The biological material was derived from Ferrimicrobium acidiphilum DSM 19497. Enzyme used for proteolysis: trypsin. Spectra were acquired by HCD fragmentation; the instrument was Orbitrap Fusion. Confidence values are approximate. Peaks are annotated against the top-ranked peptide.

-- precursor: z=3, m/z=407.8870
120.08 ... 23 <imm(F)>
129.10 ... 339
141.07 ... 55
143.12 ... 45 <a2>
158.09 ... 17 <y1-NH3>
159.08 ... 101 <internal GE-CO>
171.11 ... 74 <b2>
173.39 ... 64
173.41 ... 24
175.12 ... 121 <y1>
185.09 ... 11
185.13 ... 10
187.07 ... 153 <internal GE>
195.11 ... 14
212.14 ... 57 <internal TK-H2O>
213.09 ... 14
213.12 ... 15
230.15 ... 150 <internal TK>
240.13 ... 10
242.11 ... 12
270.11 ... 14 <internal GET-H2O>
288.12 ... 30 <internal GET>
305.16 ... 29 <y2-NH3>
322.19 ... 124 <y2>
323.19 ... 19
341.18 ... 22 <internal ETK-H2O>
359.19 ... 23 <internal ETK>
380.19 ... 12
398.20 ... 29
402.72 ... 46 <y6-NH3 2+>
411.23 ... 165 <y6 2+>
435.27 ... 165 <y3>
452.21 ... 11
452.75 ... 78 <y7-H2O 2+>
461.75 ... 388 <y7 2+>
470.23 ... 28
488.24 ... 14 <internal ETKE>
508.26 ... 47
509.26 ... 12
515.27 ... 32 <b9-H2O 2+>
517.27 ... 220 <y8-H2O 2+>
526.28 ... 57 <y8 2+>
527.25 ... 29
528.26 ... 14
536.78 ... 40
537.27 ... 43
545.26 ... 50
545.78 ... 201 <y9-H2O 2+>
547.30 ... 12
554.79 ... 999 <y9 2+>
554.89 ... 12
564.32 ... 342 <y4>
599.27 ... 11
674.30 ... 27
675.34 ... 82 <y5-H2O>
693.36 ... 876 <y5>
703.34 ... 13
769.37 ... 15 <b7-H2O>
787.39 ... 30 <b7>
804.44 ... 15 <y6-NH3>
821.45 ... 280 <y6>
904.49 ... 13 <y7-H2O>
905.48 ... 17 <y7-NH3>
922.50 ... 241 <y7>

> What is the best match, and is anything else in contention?
LGETKEELFR (confidence 99%)

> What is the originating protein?
Large ribosomal subunit protein uL29 (rpmC, A0A0D8FWY2), residues 19 to 28.